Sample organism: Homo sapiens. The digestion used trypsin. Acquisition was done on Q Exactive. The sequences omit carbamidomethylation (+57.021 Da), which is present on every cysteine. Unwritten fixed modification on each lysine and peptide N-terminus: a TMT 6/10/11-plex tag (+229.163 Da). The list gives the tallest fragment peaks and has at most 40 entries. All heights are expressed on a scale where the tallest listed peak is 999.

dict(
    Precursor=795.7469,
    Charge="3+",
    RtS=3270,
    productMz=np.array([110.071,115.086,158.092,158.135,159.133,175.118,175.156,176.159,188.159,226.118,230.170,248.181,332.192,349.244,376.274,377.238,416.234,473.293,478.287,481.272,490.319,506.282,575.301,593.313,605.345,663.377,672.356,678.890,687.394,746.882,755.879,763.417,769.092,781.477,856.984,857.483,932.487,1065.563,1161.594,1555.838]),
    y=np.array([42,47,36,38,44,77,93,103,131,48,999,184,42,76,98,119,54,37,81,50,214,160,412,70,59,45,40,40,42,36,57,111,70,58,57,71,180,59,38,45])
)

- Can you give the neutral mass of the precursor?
  The value is 2384.219 Da, the product of (m/z − 1.00728) and 3.

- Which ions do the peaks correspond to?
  [(376.274, "y1 +K"), (490.319, "y2 +N"), (605.345, "y3 +D"), (932.487, "y6 +PTE"), (1161.594, "y8 +TQ"), (856.984, "y11^2+ +PPK"), (377.238, "b1 +F"), (506.282, "b2 +E"), (473.293, "y2-17"), (575.301, "b3-98"), (672.356, "b4-98"), (349.244, "a1"), (478.287, "a2"), (781.477, "int(PPKTQ)"), (230.170, "tag ion"), (857.483, "y11^2+ 13C")]

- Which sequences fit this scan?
  FES(+79.97)PPKTQPTEDNK (0.99)

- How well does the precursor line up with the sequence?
  Taking 795.7484 as the calculated m/z, the error equals -1.9 ppm.

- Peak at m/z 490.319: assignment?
  You are looking at y2 at m/z 490.319, which corresponds to the last 2 residues (NK), charge 1+.

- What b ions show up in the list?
  b1 and b2.

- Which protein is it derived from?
  DNA (cytosine-5)-methyltransferase 1 (DNMT1, P26358), residues 876 to 889.